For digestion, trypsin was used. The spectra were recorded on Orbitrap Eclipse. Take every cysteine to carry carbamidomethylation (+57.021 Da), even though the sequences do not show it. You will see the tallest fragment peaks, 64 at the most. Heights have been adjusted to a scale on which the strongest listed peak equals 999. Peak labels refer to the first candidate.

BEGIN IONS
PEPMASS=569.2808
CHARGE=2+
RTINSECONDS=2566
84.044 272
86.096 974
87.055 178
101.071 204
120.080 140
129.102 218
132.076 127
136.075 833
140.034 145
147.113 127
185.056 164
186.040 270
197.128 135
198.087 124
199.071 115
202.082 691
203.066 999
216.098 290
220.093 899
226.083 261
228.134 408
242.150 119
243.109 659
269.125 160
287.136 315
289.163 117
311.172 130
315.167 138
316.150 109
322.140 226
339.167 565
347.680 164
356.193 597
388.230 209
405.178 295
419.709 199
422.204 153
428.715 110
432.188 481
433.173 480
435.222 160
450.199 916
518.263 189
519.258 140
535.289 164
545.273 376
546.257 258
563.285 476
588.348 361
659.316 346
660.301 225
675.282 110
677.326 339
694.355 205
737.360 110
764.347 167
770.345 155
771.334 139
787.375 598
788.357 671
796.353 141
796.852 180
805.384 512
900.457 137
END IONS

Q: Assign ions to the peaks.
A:
Imm-Q-NH3	84.04
Imm-L/I	86.10
Imm-N	87.06
a1	101.07
Imm-Y	136.08
b2-H2O	198.09
b2-NH3	199.07
y2-H2O	202.08
y2-NH3	203.07
b2	216.10
y2	220.09
int. IN	228.13
int. QI	242.15
int. NQ	243.11
b3-H2O	269.13
b3	287.14
y3-H2O	315.17
y3-NH3	316.15
int. SAY	322.14
int. INQ	356.19
a4	422.20
b4-H2O	432.19
b4-NH3	433.17
int. SAYI	435.22
b4	450.20
int. YINQ	519.26
a5	535.29
b5-H2O	545.27
b5-NH3	546.26
b5	563.29
b6-H2O	659.32
b6-NH3	660.30
b6	677.33
b7-H2O	787.38
b7-NH3	788.36
b7	805.38
b8-H2O	900.46

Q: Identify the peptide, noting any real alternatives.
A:
- QSAYINQINS (0.99)

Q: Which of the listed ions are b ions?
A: b2, b3, b4, b5, b6 and b7.

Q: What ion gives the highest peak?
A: The peak at m/z 203.066 is y2-NH3: the last 2 residues (NS), charge 1+ after loss of ammonia.

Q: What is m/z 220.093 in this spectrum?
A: m/z 220.093 is due to y2, that is, the last 2 residues (NS), charge 1+.

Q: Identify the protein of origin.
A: ABC transporter I member 10 (KIW84_052005, A0A9D4WQY7, Pisum sativum), residues 268 to 277.